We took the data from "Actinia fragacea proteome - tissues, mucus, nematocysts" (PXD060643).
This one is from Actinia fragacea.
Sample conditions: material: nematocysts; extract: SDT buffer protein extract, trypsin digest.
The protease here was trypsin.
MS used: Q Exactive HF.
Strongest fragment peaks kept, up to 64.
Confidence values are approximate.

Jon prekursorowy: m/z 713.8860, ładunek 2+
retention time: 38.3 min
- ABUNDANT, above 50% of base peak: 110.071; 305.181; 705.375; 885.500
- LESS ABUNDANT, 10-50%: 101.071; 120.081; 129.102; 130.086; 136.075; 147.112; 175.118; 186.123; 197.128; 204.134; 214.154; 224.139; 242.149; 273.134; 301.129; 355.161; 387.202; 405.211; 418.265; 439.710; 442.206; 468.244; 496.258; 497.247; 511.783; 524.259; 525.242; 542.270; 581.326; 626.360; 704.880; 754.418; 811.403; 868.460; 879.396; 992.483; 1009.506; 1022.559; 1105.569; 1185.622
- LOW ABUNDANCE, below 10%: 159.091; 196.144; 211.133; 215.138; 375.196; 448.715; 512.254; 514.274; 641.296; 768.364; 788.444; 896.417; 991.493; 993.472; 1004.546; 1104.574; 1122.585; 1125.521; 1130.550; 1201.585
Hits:
1. QLYHPEQLITGK (confidence 0.99)
Modified residues: none; Bond coverage: 10 of 11; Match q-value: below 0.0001; Source protein: Tubulin alpha chain (LOC116300990, A0A6P8IGD7); Position in protein: 85-96; Precursor neutral mass: 1425.757 Da
Labelled peaks: [(101.07, "a_1"), (110.07, "immonium H"), (129.10, "y_1-H2O"), (130.09, "y_1-NH3"), (136.08, "immonium Y"), (147.11, "y_1"), (186.12, "y_2-H2O"), (197.13, "int(IT-H2O)"), (204.13, "y_2"), (214.15, "a_2"), (215.14, "int(IT)"), (224.14, "b_2-H2O"), (242.15, "b_2"), (273.13, "int(YH-CO)"), (301.13, "int(YH)"), (305.18, "y_3"), (355.16, "int(PEQ)"), (387.20, "b_3-H2O"), (405.21, "b_3"), (418.27, "y_4"), (439.71, "b_7-H2O++"), (448.72, "b_7++"), (468.24, "int(PEQL)"), (511.78, "y_9++"), (514.27, "a_4"), (524.26, "b_4-H2O"), (525.24, "b_4-NH3"), (542.27, "b_4"), (581.33, "int(PEQLI)"), (704.88, "precursor-H2O++"), (705.38, "precursor-NH3++"), (768.36, "b_6"), (788.44, "y_7"), (879.40, "b_7-NH3"), (885.50, "y_8"), (896.42, "b_7"), (991.49, "b_8-H2O"), (992.48, "b_8-NH3"), (1004.55, "y_9-H2O"), (1009.51, "b_8"), (1022.56, "y_9"), (1104.57, "b_9-H2O"), (1105.57, "b_9-NH3"), (1122.59, "b_9"), (1185.62, "y_10")]